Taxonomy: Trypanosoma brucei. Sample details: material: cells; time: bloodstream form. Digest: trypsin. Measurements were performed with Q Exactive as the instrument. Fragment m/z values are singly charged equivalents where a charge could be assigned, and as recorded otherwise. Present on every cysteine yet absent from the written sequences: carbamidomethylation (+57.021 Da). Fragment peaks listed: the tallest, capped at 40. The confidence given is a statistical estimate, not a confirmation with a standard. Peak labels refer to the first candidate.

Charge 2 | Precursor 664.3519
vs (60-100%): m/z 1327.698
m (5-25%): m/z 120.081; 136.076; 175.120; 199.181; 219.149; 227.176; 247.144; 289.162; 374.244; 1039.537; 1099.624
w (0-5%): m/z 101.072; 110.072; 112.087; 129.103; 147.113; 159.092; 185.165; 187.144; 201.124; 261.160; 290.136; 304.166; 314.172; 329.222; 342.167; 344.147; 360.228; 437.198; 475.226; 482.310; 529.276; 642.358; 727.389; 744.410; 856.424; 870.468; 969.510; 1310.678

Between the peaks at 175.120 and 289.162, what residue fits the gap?
Observed difference: 114.042. Matching residue: asparagine (N). Residue mass: 114.043.

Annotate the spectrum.
y1 +R (175.120), y2 +N (289.162), y4 +GE (475.226), y6 +LR (744.410), y9 +LLE (1099.624), b3 +[Acetyl]-ADL (342.167), b9 (1039.537), y6-NH3 (727.389), y7-NH3 (856.424), y8-NH3 (969.510), a3 (314.172), p (1327.698), imm. R-NH3 (112.087)

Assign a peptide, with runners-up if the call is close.
[Acetyl]-ADLLELRGENR
Confidence: 99%
Other contenders: -

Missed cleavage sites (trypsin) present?
1 missed: after R7.

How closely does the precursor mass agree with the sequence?
The m/z calculates to 664.3519, so the error is +0.1 ppm.

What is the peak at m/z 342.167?
mz=342.167; ion=b3; description=the first 3 residues (ADL), charge 1+